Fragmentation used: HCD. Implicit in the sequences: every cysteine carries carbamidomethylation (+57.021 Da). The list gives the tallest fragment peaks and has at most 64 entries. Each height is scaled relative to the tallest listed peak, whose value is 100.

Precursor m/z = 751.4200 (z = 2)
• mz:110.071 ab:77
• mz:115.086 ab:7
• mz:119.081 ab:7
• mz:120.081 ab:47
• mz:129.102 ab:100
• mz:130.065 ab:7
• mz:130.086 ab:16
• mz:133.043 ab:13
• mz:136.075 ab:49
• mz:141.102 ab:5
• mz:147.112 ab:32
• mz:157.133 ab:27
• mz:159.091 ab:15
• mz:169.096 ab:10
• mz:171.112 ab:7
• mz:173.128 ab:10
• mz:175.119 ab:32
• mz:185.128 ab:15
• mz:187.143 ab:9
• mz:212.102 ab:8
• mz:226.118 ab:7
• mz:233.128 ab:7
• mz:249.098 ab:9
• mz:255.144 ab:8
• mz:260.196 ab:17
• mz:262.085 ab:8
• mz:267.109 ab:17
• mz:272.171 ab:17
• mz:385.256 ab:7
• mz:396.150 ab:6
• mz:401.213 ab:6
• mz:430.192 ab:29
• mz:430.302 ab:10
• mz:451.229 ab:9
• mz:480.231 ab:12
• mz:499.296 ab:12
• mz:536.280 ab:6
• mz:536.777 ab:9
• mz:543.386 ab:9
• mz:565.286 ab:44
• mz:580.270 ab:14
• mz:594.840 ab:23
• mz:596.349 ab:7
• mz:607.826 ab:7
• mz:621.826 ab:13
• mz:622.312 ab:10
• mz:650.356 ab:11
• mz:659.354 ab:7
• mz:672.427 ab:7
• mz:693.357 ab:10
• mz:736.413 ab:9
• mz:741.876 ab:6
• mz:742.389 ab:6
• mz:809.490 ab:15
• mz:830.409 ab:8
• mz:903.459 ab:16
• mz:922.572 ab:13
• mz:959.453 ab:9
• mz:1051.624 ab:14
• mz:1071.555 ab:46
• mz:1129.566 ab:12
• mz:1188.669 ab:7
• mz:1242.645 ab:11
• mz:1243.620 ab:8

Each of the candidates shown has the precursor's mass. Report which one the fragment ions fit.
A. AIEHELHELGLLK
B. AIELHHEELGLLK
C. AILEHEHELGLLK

(A)
Matches among the b and y ions: 23 for A, 17 for B and 17 for C.

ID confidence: very strong
Fragment ions: y1-H2O 129.10; immonium H 110.07; b10++ 565.29; y1 147.11; a2 157.13; y10++ 594.84; y2 260.20; EH internal 267.11; y1-NH3 130.09; b2 185.13; y7 809.49; b5 580.27; y9 1051.62; b11++ 621.83; y8 922.57; b10 1129.57; b8++ 480.23; y11-H2O++ 650.36; b11 1242.65; y4 430.30; b6 693.36; y5 543.39; b9++ 536.78; b8 959.45; b4 451.23; EH-H2O internal 249.10; b7 830.41; y11++ 659.35; y6 672.43; y10 1188.67; LG internal 171.11; EHE internal 396.15